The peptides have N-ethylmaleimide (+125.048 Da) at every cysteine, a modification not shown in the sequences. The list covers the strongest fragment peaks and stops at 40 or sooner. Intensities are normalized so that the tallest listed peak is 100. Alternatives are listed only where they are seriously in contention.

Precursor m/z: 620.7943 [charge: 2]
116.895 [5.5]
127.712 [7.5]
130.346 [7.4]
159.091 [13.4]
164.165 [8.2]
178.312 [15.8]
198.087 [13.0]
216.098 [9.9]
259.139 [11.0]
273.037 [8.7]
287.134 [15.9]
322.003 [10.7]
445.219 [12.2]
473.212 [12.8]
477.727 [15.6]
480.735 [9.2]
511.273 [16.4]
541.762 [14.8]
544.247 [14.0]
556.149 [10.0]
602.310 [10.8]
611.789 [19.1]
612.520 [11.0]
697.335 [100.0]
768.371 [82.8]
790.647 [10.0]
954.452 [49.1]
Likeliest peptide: ASGAWAGEGAHAR 99%
Mods: none | Calculated monoisotopic mass: 1239.5745 Da | Share of listed intensity explained: 78% | Bond coverage: 6 of 12 | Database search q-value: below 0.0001 | Specificity: one end was not made by the enzyme | Residues the ladder does not order: A1-S2, G7-E8, G9-R13
Explained peaks:
y5+	511.273
y7+	697.335
y8+	768.371
y9+	954.452
y9++	477.727
y11++	541.762
b3+	216.098
b4+	287.134
b5+	473.212
b6+	544.247
b3-H2O+	198.087
a4+	259.139
a5+	445.219
precursor-H2O++	611.789
imm(W)	159.091

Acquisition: Organisms in this study: Yarrowia lipolytica and Rhodotorula toruloides. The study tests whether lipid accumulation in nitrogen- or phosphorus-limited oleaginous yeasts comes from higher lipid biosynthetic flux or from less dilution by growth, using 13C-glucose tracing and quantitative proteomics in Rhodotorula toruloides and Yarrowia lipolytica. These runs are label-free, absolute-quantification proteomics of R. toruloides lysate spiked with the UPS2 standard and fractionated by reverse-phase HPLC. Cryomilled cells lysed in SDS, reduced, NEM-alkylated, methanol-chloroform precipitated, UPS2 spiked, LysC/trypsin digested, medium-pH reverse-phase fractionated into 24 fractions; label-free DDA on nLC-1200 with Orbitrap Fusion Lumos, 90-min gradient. Protease used: trypsin. The fragments were produced by HCD.